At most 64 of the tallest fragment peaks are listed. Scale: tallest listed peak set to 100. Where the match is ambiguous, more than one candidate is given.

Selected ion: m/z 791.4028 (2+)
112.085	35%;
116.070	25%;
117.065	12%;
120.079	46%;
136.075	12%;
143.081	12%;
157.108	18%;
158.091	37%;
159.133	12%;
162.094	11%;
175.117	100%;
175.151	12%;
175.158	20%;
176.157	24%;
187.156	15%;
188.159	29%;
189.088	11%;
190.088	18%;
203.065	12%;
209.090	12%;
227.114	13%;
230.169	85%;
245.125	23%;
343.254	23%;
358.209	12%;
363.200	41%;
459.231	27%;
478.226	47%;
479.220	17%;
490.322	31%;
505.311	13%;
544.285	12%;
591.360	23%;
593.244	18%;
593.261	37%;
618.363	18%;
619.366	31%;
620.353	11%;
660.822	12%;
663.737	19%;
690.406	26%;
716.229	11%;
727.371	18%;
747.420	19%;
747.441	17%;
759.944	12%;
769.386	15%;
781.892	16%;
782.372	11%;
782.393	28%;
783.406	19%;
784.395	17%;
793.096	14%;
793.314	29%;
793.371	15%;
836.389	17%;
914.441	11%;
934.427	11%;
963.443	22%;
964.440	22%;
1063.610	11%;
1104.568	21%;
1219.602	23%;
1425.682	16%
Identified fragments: y1 +R (175.117), y3 +TS (363.200), y4 +D (478.226), y5 +D (593.261), y9 (963.443), b1 +(tmt)-L (343.254), b2 +F (490.322), b3 +E (619.366), b4 +A (690.406), b5 +G (747.420), b8 +LED (1104.568), b9 +D (1219.602), y1-H2O (157.108), y1-NH3 (158.091), y2-NH3 (245.125), a3 (591.360), parent-H2O++ (782.393), internal TS (189.088), imm R-NH3 (112.085), imm F (120.079), intact tag (230.169), y9 iso1 (964.440)
Hits:
* (tmt)-LFEAGLEDDTSR	99%
Molecular formula: C65[13C]4H109N16[15N]O25
Calculated mass: 1580.7885 Da
Precursor error: +1.6 ppm
Intensity explained: 53%
Cleavages seen: 9 of 11
From protein: Multiple inositol polyphosphate phosphatase 1 (HaLaN_22676, A0A699ZSC7)
Measured neutral mass: 1580.791 Da
Specificity: one end was not made by the enzyme
Stretches of unproven order: L6-E7, T10-S11

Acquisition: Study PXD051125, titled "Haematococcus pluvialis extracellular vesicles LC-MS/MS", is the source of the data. Experimental condition: organism: Haematococcus pluvialis; material: extracellular vesicles from culture medium; treatment: high light (350 µmol/m2/s) and sodium acetate (45 mM) stress; extract: exosome protein extraction kit, tryptic peptides; method: TMT labelling, HPLC fractionation, LC-MS/MS. The peptides result from digestion with trypsin.